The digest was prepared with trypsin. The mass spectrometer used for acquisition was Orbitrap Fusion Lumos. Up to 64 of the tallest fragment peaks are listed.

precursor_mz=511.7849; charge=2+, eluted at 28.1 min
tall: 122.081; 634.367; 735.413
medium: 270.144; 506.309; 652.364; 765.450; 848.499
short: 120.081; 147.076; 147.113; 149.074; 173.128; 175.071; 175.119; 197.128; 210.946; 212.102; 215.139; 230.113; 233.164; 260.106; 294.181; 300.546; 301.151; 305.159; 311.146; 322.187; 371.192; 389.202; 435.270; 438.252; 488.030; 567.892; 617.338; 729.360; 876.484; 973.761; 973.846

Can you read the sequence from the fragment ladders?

Precursor neutral mass is 1021.555 Da (m/z 511.7849, charge state 2+).

y series, read from the C-terminus, beginning at water plus a proton (19.018):
y1 175.119: +156.101 = R
y2 322.187: +147.068 = F
y3 435.270: +113.083 = L/I
y4 506.309: +71.039 = A
y5 634.367: +128.058 = Q
y6 735.413: +101.046 = T
y7 848.499: +113.086 = L/I
Remaining mass between the last y ion and MH+: 174.06 = maybe A + C, or S + S; order not shown

b series, N-terminal end first, starting from the mass of a proton (1.007):
b2 175.071: +174.064 = maybe A + C, or S + S; order not shown
b4 389.202: +214.131 = maybe L/I + T; order not shown

From these steps alone: [174.064 Da]LTQALFR. L stands for leucine or isoleucine, which have the same mass.

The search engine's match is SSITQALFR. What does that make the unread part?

Gap 174.064 -> SS (174.064)
Its calculated mass is 1021.556 Da, and the precursor gives 1021.555.

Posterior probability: 0.99
Annotated peaks:
120.081 → immonium F
147.076 → a2
175.071 → b2
175.119 → y1
197.128 → IT-18 internal
212.102 → TQ-18 internal
215.139 → IT internal
230.113 → TQ internal
270.144 → b3-18
301.151 → TQA internal
305.159 → y2-17
322.187 → y2
371.192 → b4-18
389.202 → b4
435.270 → y3
506.309 → y4
617.338 → y5-17
634.367 → y5
735.413 → y6
848.499 → y7